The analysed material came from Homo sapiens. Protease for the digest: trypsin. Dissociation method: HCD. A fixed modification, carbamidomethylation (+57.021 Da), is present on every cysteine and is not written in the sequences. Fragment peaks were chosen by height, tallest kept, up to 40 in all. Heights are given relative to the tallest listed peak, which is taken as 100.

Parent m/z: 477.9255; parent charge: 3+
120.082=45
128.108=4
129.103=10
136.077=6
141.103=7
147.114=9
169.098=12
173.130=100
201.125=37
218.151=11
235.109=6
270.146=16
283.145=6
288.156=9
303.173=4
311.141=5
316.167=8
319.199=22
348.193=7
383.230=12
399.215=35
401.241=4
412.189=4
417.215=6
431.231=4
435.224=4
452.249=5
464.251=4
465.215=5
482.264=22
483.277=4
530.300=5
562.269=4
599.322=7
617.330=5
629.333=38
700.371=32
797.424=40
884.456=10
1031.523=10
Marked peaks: {"y1": 147.114, "y2": 218.151, "y3": 319.199, "y4": 482.264, "y5": 629.333, "y6": 700.371, "y7": 797.424, "y7++": 399.215, "y8": 884.456, "y9": 1031.523, "b2": 201.125, "b3": 288.156, "b4": 401.241, "y1-H2O": 129.103, "y4-H2O": 464.251, "b3-H2O": 270.146, "b4-H2O": 383.230, "b5-H2O": 530.300, "b6-H2O": 617.330, "a2": 173.130, "PA-CO internal": 141.103, "PA internal": 169.098, "FS internal": 235.109, "FY-CO internal": 283.145, "FY internal": 311.141, "PAF internal": 316.167, "SLF internal": 348.193, "FYT internal": 412.189, "SLFS internal": 435.224, "imm(F)": 120.082, "imm(Y)": 136.077}
Proposed peptide: TVSLFSPAFYTAK (confidence 99%)
Modified residues: none; Elemental formula: C69H102N14O19; Monoisotopic mass: 1430.7446 Da; Share of listed intensity explained: 93%; Protein: TNF receptor-associated factor 1 (TRAF1, Q13077); Protein's organism: Homo sapiens; Order not shown by the fragments: T1-V2